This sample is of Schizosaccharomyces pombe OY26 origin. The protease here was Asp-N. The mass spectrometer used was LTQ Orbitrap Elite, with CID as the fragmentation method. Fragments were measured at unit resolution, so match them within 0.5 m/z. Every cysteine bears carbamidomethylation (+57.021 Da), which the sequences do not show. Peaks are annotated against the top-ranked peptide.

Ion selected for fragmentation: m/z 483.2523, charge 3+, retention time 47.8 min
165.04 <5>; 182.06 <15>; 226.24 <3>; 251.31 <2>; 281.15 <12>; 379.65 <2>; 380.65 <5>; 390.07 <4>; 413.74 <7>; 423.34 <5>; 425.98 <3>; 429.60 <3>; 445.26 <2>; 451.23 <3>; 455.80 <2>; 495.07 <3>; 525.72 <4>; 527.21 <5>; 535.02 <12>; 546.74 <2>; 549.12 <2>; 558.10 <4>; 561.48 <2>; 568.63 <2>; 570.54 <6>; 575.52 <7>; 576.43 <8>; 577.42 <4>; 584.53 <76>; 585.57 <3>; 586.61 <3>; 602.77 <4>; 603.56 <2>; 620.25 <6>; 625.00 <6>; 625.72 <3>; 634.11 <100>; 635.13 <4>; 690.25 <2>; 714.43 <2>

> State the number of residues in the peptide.
12 residues.

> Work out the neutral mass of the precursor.
By the relation M = (m/z − 1.00728) × 3, M is 1446.735 Da.

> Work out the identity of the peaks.
m/z 182.06: y1+
m/z 281.15: y2+
m/z 690.25: b6+
m/z 535.02: b9++
m/z 584.53: b10++
m/z 634.11: b11++

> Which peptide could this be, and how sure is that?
{"DKTDTEKHIVVY": "99%"}

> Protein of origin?
Endoplasmic reticulum chaperone BiP (bip1, P36604), residues 217 to 228.